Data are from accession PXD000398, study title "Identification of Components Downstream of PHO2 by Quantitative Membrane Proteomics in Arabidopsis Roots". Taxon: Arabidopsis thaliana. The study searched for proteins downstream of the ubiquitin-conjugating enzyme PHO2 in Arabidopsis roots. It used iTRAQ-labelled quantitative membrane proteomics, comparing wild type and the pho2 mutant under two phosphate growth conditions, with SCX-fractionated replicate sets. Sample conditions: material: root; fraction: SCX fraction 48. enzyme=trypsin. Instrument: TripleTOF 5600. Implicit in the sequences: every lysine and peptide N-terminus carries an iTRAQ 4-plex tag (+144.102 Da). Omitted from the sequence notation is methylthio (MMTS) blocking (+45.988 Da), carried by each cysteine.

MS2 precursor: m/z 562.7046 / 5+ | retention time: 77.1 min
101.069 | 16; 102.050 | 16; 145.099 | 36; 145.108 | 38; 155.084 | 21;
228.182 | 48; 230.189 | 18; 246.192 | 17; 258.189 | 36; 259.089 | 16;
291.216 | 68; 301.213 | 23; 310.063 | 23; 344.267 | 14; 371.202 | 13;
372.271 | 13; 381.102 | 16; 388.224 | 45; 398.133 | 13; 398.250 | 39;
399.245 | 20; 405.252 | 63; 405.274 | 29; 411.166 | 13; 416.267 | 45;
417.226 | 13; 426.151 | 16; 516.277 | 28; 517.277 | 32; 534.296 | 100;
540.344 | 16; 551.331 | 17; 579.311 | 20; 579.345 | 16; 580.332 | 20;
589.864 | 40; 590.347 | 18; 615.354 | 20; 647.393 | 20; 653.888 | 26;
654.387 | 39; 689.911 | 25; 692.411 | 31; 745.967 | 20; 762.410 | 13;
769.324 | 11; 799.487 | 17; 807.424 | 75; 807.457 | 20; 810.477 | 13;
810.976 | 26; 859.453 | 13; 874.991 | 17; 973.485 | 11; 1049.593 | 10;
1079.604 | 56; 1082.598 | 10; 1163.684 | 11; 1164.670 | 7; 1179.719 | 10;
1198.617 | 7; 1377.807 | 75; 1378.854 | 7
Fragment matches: 291.22 y1, 405.25 y2, 534.30 y3, 647.39 y4, 762.41 y5, 258.19 b1, 416.27 b3, 692.41 b5, 807.42 b6, 589.86 b8++, 653.89 b9++, 1377.81 b10, 810.48 b12++, 874.99 b13++, 388.22 y2-NH3, 517.28 y3-NH3, 973.49 y7-NH3, 398.25 b3-H2O, 372.27 int(KV), 654.39 b9++ isotope
Best hit: LASYLDKVQALEEANNDLENK
Confidence in the match: 99%
Also possible: nothing close
Mods: only the fixed ones | Monoisotopic mass: 2808.4871 Da | Precursor mass error: -0.2 ppm | Explained intensity: 49% | Bond coverage: 14 of 20 | Protein match: Keratin, type I cytoskeletal 9 (KRT9, P35527) | Location: 164-184 | Taxon: Homo sapiens | Precursor neutral mass: 2808.487 Da